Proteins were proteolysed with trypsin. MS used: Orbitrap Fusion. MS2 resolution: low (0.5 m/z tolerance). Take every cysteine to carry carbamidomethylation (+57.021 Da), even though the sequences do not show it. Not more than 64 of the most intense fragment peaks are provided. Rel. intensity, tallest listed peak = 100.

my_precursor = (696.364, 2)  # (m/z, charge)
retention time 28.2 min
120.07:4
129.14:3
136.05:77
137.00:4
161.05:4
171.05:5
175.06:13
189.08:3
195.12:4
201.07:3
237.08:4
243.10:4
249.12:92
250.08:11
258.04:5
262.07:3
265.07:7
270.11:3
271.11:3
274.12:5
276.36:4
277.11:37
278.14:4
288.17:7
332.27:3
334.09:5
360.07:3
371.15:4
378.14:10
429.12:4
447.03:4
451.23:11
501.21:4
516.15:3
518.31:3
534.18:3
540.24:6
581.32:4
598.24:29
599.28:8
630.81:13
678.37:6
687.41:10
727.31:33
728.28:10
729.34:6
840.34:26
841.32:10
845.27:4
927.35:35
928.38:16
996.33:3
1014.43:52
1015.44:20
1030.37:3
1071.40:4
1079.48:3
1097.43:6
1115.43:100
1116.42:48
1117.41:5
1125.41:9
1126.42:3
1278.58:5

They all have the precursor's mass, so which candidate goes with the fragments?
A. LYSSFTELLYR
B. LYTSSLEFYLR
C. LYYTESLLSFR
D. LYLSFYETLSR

Result: B, LYTSSLEFYLR.

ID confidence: 0.99
Fragment matches: 175.06 -> y(1), 288.17 -> y(2), 451.23 -> y(3), 598.24 -> y(4), 727.31 -> y(5), 840.34 -> y(6), 927.35 -> y(7), 1014.43 -> y(8), 1115.43 -> y(9), 1278.58 -> y(10), 277.11 -> b(2), 378.14 -> b(3), 270.11 -> y(2)-H2O, 271.11 -> y(2)-NH3, 581.32 -> y(4)-NH3, 1097.43 -> y(9)-H2O, 630.81 -> y(10)-H2O^2, 360.07 -> b(3)-H2O, 534.18 -> b(5)-H2O, 249.12 -> a(2), 687.41 -> parent-H2O^2, 120.07 -> F immonium, 136.05 -> Y immonium, 599.28 -> y(4)+i, 728.28 -> y(5)+i, 841.32 -> y(6)+i, 928.38 -> y(7)+i, 1015.44 -> y(8)+i, 1116.42 -> y(9)+i